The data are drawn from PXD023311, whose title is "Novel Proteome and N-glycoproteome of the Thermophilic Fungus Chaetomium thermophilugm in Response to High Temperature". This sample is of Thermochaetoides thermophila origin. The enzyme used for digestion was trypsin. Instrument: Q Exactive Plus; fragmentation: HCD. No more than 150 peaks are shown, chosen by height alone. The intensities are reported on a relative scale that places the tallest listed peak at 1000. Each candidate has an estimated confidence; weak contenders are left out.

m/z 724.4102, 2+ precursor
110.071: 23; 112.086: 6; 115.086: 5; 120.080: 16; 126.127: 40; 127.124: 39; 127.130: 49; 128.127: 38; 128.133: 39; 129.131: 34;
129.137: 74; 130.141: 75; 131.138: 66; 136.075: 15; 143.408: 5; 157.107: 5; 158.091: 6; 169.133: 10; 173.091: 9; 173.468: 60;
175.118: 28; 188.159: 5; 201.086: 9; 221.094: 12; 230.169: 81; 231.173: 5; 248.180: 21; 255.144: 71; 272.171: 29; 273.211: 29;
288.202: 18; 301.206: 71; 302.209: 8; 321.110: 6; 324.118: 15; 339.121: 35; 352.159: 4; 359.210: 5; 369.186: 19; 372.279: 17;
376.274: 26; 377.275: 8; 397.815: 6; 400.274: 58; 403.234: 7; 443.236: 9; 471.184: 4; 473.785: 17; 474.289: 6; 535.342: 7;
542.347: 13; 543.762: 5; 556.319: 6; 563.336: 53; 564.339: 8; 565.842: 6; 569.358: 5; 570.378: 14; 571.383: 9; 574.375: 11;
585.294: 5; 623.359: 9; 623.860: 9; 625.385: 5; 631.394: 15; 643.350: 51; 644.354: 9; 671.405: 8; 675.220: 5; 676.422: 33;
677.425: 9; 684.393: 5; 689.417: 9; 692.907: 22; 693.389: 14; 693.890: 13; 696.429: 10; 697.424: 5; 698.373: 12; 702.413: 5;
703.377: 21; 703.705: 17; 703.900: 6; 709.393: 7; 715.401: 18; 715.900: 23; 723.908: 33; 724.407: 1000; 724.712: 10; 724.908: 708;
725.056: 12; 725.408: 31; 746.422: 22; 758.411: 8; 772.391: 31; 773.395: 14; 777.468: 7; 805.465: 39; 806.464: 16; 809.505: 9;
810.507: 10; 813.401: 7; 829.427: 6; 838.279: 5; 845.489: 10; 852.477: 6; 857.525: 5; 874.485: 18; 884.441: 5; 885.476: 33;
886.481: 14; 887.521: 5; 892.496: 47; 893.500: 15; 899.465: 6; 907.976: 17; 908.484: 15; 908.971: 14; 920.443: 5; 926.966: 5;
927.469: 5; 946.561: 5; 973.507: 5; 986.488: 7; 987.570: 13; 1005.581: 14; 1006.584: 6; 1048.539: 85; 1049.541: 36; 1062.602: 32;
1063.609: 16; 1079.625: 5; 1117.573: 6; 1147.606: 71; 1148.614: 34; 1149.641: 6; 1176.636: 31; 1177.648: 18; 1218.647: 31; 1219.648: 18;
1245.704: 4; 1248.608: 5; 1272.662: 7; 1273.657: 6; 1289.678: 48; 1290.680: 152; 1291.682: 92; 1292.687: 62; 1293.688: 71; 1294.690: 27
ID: [TMT6plex]-AVYIESIGNPR, probability 99%
PTMs: a TMT 6/10/11-plex tag on the N-terminus | Calculated mass: 1446.8034 Da | Explained intensity: 72% | Taxon: Chaetomium thermophilum | Order not fixed by the main ion series: none
Matched peaks:
m/z 175.118: y1
m/z 272.171: y2
m/z 443.236: y4
m/z 556.319: y5
m/z 643.350: y6
m/z 772.391: y7
m/z 885.476: y8
m/z 1048.539: y9
m/z 1147.606: y10
m/z 301.206: b1
m/z 400.274: b2
m/z 563.336: b3
m/z 676.422: b4
m/z 805.465: b5
m/z 892.496: b6
m/z 1005.581: b7
m/z 1062.602: b8
m/z 1176.636: b9
m/z 157.107: y1-18
m/z 158.091: y1-17
m/z 255.144: y2-17
m/z 369.186: y3-17
m/z 874.485: b6-18
m/z 987.570: b7-18
m/z 273.211: a1
m/z 372.279: a2
m/z 535.342: a3
m/z 777.468: a5
m/z 715.401: p-18^2
m/z 715.900: p-17^2
m/z 724.407: p^2
m/z 112.086: imm(R-17)
m/z 136.075: imm(Y)
m/z 230.169: intact tag
m/z 126.127: reporter ion
m/z 127.124: reporter ion
m/z 127.130: reporter ion
m/z 128.127: reporter ion
m/z 128.133: reporter ion
m/z 129.131: reporter ion
m/z 129.137: reporter ion
m/z 130.141: reporter ion
m/z 131.138: reporter ion
m/z 231.173: intact tag+i
m/z 302.209: b1+i
m/z 564.339: b3+i
m/z 644.354: y6+i
m/z 677.425: b4+i
m/z 724.908: p^2+i
m/z 725.408: p^2+2i
m/z 773.395: y7+i
m/z 806.464: b5+i
m/z 886.481: y8+i
m/z 893.500: b6+i
m/z 1006.584: b7+i
m/z 1049.541: y9+i
m/z 1063.609: b8+i
m/z 1148.614: y10+i
m/z 1177.648: b9+i